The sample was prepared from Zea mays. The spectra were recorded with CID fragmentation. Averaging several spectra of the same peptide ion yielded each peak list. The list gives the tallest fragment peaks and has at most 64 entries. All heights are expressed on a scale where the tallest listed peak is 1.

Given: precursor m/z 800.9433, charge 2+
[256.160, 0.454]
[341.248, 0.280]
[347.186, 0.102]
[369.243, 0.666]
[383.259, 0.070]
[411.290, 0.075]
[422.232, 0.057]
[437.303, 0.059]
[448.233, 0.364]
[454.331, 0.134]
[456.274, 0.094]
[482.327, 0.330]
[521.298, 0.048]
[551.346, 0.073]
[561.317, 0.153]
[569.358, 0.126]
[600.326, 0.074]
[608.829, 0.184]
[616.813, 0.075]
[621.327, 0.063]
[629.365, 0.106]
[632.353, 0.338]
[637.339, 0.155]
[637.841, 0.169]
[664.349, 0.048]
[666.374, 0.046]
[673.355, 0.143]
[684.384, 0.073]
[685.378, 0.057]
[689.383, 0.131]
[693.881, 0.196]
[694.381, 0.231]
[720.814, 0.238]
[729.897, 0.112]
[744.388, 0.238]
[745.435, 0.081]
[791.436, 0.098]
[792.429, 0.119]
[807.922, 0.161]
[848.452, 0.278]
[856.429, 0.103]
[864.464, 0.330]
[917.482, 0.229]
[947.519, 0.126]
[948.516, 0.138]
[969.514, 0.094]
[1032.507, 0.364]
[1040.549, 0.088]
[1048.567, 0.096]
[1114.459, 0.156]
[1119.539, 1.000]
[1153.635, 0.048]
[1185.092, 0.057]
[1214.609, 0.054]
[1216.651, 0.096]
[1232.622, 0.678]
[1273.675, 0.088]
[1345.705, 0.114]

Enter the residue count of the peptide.
It has 16 residues.

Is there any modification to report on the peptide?
No modifications to list.

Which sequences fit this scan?
#1 AALILSDDGIAITAEK - 99%

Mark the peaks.
- 347.186: y3
- 448.233: y4
- 561.317: y5
- 632.353: y6
- 745.435: y7
- 917.482: y9
- 1032.507: y10
- 1119.539: y11
- 1232.622: y12
- 616.813: y12^2
- 1345.705: y13
- 673.355: y13^2
- 729.897: y14^2
- 256.160: b3
- 369.243: b4
- 482.327: b5
- 569.358: b6
- 684.384: b7
- 856.429: b9
- 969.514: b10
- 1040.549: b11
- 1153.635: b12
- 1214.609: y12-18
- 664.349: y13-18^2
- 551.346: b6-18
- 666.374: b7-18
- 341.248: a4
- 454.331: a5
- 411.290: int(ALIL)
- 685.378: b7 13C